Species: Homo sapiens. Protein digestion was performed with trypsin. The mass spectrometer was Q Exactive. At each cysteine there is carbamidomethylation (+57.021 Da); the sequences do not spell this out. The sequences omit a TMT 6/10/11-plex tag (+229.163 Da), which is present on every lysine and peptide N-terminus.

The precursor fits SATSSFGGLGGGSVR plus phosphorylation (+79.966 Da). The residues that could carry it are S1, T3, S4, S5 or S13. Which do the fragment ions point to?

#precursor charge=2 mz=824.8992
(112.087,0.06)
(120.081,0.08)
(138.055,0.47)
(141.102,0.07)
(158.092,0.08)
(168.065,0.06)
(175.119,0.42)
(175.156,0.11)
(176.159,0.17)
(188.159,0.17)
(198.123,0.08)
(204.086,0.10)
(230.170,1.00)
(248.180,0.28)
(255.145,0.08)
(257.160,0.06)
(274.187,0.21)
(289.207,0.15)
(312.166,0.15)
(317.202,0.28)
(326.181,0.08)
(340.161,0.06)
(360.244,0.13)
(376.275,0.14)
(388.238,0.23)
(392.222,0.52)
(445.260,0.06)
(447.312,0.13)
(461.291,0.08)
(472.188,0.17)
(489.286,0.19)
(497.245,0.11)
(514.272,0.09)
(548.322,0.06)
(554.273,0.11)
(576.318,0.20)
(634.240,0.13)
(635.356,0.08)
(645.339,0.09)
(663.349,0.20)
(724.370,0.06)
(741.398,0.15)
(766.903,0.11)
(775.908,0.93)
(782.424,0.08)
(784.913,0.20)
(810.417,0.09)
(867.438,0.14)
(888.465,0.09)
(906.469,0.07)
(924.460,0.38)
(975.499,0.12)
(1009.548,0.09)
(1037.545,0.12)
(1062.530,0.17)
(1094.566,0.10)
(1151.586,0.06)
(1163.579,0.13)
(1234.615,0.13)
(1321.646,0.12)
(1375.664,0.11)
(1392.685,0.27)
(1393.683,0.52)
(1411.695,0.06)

Site = S13; peptide = SATSSFGGLGGGS(+79.97)VR. When tested against b5 at 663.349, b7 at 867.438 and b8 at 924.460, the placement at S13 holds and the placement at S5 does not. S13, not S4, is consistent with b4 at 576.318, b5 at 663.349 and b8 at 924.460. It is S13, and not T3, that fits b4 at 576.318, b5 at 663.349 and b8 at 924.460.

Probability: 99%
Interpreted peaks: 112.087 -> imm. R-NH3; 120.081 -> imm. F; 158.092 -> y1-NH3; 175.119 -> y1; 230.170 -> whole tag; 257.160 -> y2-NH3; 274.187 -> y2; 289.207 -> a1; 317.202 -> b1; 360.244 -> a2; 388.238 -> b2; 461.291 -> a3; 489.286 -> b3; 514.272 -> y6-H3PO4; 548.322 -> a4; 576.318 -> b4; 635.356 -> a5; 645.339 -> b5-H2O; 663.349 -> b5; 741.398 -> y9-H3PO4; 775.908 -> p-H3PO4++; 782.424 -> a6; 810.417 -> b6; 867.438 -> b7; 888.465 -> y10-H3PO4; 924.460 -> b8; 975.499 -> y11-H3PO4; 1009.548 -> a9; 1037.545 -> b9; 1062.530 -> y12-H3PO4; 1094.566 -> b10; 1151.586 -> b11; 1163.579 -> y13-H3PO4; 1234.615 -> y14-H3PO4